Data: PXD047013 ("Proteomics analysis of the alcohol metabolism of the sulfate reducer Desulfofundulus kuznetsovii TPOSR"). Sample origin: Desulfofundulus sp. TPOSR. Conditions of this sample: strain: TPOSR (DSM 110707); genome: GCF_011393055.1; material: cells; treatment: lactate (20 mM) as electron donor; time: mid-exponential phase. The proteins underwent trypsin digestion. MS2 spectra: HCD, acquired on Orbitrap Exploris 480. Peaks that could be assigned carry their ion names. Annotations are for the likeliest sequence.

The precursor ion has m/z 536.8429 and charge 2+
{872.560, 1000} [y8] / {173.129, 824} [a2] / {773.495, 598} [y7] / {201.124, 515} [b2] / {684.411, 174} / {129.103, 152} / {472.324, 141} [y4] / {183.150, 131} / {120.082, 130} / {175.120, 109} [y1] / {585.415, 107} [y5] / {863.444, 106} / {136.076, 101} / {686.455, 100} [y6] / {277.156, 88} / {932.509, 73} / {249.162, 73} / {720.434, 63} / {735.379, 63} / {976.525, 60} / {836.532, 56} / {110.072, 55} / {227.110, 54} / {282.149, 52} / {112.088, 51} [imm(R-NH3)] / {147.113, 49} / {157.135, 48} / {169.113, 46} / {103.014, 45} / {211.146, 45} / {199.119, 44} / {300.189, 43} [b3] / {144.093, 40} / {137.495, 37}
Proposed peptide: TVVSTLALLR (very strong, 99%)
PTMs: none | Chemical formula: C48H89N13O14 | Monoisotopic mass: 1071.6652 Da | Backbone bonds with an ion: 6 of 9 | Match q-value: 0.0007 | Precursor neutral mass: 1071.671 Da | Order not fixed by the main ion series: T1-V2, A7-L9